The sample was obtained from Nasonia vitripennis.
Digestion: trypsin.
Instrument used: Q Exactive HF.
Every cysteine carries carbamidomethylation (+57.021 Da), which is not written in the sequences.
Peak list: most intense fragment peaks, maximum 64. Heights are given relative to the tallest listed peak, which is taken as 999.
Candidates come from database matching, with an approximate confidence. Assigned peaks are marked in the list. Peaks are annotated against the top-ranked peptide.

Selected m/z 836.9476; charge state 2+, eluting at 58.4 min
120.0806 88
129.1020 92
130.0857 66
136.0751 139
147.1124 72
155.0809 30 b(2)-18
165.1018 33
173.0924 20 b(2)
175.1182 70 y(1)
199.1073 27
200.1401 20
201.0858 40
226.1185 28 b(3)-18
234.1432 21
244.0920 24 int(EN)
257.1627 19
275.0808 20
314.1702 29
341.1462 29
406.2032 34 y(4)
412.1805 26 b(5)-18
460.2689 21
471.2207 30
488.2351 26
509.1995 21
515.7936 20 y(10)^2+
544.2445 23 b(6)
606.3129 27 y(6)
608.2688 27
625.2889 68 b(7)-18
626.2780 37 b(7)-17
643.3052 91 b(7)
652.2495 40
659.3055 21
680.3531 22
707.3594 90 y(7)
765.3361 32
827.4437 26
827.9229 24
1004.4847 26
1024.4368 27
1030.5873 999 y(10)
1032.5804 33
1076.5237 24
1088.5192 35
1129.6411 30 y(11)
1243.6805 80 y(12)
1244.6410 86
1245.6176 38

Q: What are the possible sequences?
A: {"ATAGENVPLITTVSSGR": 0.99}

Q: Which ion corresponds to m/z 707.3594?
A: m/z 707.3594 represents y(7), namely the last 7 residues (TTVSSGR), charge 1+.